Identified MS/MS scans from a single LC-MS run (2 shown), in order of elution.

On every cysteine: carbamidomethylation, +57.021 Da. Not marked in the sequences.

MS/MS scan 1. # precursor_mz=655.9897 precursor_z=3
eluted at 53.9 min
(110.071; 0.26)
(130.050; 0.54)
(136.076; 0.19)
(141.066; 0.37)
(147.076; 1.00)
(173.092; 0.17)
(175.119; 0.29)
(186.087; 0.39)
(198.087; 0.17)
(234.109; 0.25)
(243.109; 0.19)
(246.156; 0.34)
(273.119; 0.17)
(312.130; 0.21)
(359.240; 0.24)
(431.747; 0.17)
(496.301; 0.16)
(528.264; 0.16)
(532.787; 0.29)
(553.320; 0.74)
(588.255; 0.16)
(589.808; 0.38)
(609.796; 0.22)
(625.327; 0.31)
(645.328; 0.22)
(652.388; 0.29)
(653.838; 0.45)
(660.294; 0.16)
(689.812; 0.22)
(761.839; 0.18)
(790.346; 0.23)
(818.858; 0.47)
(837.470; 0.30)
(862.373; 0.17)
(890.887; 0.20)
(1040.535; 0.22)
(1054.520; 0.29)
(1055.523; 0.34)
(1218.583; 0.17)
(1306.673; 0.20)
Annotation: 110.071 (immonium H); 130.050 (y1-NH3); 147.076 (y1); 234.109 (y2); 243.109 (int(NAG)); 273.119 (y3-H2O); 431.747 (b8 2+); 532.787 (b10 2+); 589.808 (b11 2+); 625.327 (b12 2+); 645.328 (b13-NH3 2+); 653.838 (b13 2+); 660.294 (y7); 1306.673 (b13)
Possible sequences:
* HTRPGLLSMANAGPGTNGSQ 90%
PTMs: none | Share of listed intensity explained: 40% | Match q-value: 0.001 | Organism: Phaffia rhodozyma | Neutral mass: 1964.947 Da | Peptide ends: one end was not made by the enzyme | Residues the ladder does not order: H1-S8, M9-A10, P14-G18

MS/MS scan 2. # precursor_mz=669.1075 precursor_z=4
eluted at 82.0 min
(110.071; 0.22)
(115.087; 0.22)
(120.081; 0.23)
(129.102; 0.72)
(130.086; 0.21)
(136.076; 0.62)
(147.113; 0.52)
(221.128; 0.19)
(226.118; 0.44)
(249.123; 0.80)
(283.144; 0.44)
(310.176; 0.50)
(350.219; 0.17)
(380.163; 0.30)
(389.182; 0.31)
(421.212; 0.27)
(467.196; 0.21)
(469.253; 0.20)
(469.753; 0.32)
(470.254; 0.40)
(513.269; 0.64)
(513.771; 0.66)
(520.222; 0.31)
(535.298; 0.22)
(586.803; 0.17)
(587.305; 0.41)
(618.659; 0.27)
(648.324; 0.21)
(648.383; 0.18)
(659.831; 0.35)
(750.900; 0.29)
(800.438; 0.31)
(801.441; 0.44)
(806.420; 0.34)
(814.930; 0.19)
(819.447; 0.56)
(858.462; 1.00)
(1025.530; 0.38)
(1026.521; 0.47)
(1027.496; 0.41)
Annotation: 110.071 (immonium H); 350.219 (b3); 535.298 (b5); 618.659 (y15 3+); 648.324 (y4); 648.383 (b6); 750.900 (y12 2+); 801.441 (b8-H2O); 806.420 (y13-NH3 2+); 814.930 (y13 2+); 819.447 (b8); 858.462 (y6)
Possible sequences:
* IVHANIGNPQQTGLDQKPITWWR as its M+1 isotope 90%
PTMs: none | Share of listed intensity explained: 27% | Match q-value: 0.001 | Organism: Phaffia rhodozyma | Neutral mass: 2672.401 Da (M+1 peak) | Residues the ladder does not order: I1-H3, A4-N5, G7-N8, P9-Q10, T12-K17, P18-I19, T20-R23

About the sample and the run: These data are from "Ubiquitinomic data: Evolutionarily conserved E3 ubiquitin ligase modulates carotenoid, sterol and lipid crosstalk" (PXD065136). Sample organism: Phaffia rhodozyma. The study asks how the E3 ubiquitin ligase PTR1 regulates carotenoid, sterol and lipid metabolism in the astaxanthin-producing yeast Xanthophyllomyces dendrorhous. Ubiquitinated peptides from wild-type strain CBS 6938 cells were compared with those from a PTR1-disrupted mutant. Sample details: strain: CBS 6938; genotype: wild type; material: cells; time: 12 h culture; extract: K-ε-GG ubiquitin remnant peptide enrichment. Digestion was done with trypsin. Peptides were fragmented with HCD and the spectra were recorded on Q Exactive HF-X.